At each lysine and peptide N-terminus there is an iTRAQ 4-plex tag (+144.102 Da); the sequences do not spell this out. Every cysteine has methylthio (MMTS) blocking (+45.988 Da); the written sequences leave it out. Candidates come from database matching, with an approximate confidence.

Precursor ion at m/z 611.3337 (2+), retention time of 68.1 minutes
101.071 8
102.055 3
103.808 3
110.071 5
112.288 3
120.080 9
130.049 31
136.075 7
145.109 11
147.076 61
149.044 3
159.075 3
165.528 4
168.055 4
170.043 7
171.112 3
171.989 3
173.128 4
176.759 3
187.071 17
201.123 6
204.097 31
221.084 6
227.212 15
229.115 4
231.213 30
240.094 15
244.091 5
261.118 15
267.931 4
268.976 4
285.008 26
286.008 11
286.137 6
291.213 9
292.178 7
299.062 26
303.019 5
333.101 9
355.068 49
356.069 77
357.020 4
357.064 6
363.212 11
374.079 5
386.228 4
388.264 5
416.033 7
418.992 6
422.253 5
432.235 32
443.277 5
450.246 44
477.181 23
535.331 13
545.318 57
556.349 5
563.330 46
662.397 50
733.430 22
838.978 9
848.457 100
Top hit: FASIVADIGGQ [high, 99%]
Modified residues: only the fixed ones
Monoisotopic mass: 1220.6523 Da
Precursor mass error: +0.5 ppm
Matched intensity: 59%
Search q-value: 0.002
Precursor neutral mass: 1220.653 Da
Termini: one end was not made by the enzyme
Residues whose order the peaks leave open: none
Assigned peaks: 147.076 [y1] | 204.097 [y2] | 261.118 [y3] | 292.178 [b1] | 363.212 [b2] | 450.246 [b3] | 563.330 [b4] | 662.397 [b5] | 733.430 [b6] | 848.457 [b7] | 130.049 [y1-NH3] | 187.071 [y2-NH3] | 244.091 [y3-NH3] | 432.235 [b3-H2O] | 545.318 [b4-H2O] | 422.253 [a3] | 535.331 [a4] | 159.075 [internal AS] | 171.112 [internal VA] | 173.128 [internal SI-CO] | 201.123 [internal SI] | 286.137 [internal VAD] | 101.071 [immonium Q] | 120.080 [immonium F] | 145.109 [intact tag]

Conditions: The study's record names Triticum aestivum and Triticum turgidum subsp. durum. Recorded for this sample: material: wholemeal flour (grain); extract: total extractable protein (50% 1-propanol, Tris-HCl, DTT), tryptic peptides; itraq mix: control cultivar (114, 116) and ATI-silenced line (115, 117). Peptides were generated by digestion with trypsin. Instrument for these spectra: Q Exactive HF.